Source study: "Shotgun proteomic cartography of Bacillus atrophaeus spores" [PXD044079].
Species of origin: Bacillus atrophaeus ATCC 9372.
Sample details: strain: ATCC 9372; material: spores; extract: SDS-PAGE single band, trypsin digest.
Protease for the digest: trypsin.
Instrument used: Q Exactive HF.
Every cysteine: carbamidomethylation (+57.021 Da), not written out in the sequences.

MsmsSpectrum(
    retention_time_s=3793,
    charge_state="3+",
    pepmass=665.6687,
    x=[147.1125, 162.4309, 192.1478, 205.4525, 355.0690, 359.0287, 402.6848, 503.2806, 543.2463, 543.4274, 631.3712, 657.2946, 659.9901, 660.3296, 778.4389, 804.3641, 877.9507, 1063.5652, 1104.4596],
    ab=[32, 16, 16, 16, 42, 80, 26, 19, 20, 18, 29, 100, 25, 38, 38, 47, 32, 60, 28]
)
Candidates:
1) REQENFQGDLFKENIK - 99%
PTMs: none
Elemental formula: C87H135N25O29
Theoretical neutral mass: 1993.9858 Da
Error: -0.7 ppm
Protein match: IolS (BATR1942_17900, A0ABM5M2W5)
Position in protein: 228-243
Organism: Bacillus atrophaeus
Fragment matches:
- y1, 147.1125
- b6++, 402.6848
- y4, 503.2806
- b4, 543.2463
- y5, 631.3712
- b5, 657.2946
- parent-NH3+++, 659.9901
- parent-NH3+++ isotope, 660.3296
- y6, 778.4389
- b6, 804.3641
- y9, 1063.5652
- b9, 1104.4596